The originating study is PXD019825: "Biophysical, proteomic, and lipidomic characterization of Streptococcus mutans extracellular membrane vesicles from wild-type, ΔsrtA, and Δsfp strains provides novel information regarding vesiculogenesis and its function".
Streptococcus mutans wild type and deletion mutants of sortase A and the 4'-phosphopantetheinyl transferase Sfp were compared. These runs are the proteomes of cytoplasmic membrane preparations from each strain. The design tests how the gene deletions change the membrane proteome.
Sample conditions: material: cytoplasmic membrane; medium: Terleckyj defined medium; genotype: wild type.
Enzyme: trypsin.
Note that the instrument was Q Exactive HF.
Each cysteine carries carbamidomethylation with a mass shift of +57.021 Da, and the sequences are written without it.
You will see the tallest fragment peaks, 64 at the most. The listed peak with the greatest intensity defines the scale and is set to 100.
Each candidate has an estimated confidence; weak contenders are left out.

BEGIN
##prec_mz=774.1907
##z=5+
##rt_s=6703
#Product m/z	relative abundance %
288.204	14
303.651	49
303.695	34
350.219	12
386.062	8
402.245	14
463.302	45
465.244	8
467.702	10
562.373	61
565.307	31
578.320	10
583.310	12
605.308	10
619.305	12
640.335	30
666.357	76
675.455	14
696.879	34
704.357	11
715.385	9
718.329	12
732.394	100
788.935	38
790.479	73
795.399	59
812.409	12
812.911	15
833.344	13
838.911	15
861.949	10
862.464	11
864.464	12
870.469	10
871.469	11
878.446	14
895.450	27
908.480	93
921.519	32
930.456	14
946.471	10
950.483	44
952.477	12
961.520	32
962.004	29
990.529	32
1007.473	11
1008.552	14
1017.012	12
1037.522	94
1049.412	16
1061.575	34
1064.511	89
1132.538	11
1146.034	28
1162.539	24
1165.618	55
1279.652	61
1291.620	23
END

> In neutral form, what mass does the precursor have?
The m/z less the proton mass (1.00728), all multiplied by 5, is 3865.917 Da.

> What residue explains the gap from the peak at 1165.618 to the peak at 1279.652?
Gap: 114.034 | Match: asparagine (N) | Residue mass: 114.043

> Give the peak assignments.
288.204 [y2]; 350.219 [int(LHV)]; 402.245 [y3]; 463.302 [b4]; 465.244 [int(HVID)]; 562.373 [b5]; 565.307 [y4]; 583.310 [y9^2+]; 640.335 [y10^2+]; 666.357 [y5]; 675.455 [b6]; 696.879 [y11^2+]; 732.394 [y12^2+]; 788.935 [y13^2+]; 790.479 [b7]; 795.399 [y6]; 812.409 [b15^2+]; 812.911 [b15^2+ iso1]; 861.949 [y14-17^2+]; 870.469 [y14^2+]; 908.480 [y7]; 921.519 [b8]; 990.529 [b9-18]; 1008.552 [b9]; 1037.522 [y8]; 1061.575 [b10-18]; 1064.511 [b19^2+]; 1146.034 [b20^2+]; 1165.618 [y9]; 1279.652 [y10]

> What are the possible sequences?
VILHVIDMSASEGRDPYEDYLAINKELETYNLR
Match confidence: 99%

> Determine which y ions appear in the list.
y2, y3, y4, y5, y6, y7, y8, y9, y10, y11, y12, y13 and y14.

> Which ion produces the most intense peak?
m/z 732.394 represents y12^2+, namely the last 12 residues (AINKELETYNLR), charge 2+.

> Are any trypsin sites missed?
Number missed: 2, directly after R14 and K25.

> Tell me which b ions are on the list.
b4, b5, b6, b7, b8, b9, b15, b19 and b20.